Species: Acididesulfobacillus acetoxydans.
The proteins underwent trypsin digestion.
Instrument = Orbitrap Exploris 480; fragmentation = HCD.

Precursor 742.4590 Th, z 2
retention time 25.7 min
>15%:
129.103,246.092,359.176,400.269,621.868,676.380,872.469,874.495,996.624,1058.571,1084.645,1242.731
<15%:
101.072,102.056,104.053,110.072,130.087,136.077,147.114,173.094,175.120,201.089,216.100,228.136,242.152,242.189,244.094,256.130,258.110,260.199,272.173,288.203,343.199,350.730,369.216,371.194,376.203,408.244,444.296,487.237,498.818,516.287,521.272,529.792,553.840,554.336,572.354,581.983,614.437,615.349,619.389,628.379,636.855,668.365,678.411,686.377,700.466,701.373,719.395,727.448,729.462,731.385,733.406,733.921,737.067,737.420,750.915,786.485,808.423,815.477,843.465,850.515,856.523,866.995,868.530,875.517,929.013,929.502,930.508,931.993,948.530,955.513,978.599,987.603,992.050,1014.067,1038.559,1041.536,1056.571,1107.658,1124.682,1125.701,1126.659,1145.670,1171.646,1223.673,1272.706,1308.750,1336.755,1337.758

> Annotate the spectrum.
y3 = 400.269 | y1-H2O = 129.103 | y11++ = 621.868 | b10 = 1084.645 | y11 = 1242.731 | y1 = 147.114 | y8 = 987.603 | int LPSA = 369.216 | y6 = 727.448 | int PSA = 256.130 | b2 = 242.189 | y12++ = 678.411 | b8 = 856.523 | int PSALFV = 615.349 | int PSALF = 516.287 | y1-NH3 = 130.087 | y10 = 1145.670 | y5 = 628.379

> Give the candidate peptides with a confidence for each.
KLPSALFVIDPRK, 99%
Probable co-eluting peptide: AEGLIKDVETIQDDKQGVIR (3+), giving y1 = 175.120 | b2 = 201.089 | b3 = 258.110 | y2 = 288.203 | b4 = 371.194 | y4 = 444.296 | y5 = 572.354 | y7 = 815.477 | y8 = 930.508 | b9 = 955.513 | y10 = 1171.646